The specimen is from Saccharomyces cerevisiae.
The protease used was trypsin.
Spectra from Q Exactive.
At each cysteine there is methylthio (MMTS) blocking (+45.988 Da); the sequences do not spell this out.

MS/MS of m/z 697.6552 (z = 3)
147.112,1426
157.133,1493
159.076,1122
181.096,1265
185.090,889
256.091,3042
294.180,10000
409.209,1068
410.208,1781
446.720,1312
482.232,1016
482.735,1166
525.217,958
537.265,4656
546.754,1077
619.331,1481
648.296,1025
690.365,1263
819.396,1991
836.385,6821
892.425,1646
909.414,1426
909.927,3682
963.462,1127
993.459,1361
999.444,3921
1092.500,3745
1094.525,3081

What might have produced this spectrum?
GTDPHRVEAEYGNQGADFK
Probability: 0.99

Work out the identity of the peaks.
y1+ 147.112; b2+ 159.076; b3-H2O+ 256.091; y2+ 294.180; y3+ 409.209; b8++ 446.720; b9++ 482.232; b9++ 13C 482.735; y5+ 537.265; b10++ 546.754; int PHRVE 619.331; y6-NH3+ 648.296; int PHRVEA 690.365; y8+ 836.385; b8+ 892.425; y16++ 909.414; b9+ 963.462; y9+ 999.444; b10+ 1092.500

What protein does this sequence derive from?
Cytosolic neutral trehalase (NTH1, P32356), residues 681 to 699.

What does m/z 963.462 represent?
Ion b9+ is the peak at m/z 963.462: the first 9 residues (GTDPHRVEA), charge 1+.

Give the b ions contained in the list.
b2, b8, b9 and b10.

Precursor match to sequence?
By calculation the m/z is 697.6557, which means an error of -0.8 ppm.